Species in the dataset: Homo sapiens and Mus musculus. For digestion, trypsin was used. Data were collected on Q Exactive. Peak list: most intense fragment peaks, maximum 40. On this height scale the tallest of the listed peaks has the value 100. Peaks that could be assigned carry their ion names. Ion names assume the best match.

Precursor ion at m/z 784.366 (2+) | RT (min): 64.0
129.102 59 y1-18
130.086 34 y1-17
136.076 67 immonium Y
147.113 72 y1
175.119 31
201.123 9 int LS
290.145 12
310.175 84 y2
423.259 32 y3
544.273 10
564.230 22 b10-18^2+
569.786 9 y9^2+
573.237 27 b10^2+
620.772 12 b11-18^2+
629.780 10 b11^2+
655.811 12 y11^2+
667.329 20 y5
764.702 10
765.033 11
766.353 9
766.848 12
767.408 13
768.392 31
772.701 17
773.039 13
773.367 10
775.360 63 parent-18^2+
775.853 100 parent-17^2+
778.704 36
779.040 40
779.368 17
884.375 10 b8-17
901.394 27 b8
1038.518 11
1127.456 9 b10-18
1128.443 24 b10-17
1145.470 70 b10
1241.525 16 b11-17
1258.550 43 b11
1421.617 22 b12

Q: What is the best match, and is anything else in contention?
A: QEGDRLSDEDLYK
Estimated confidence: very high, 99%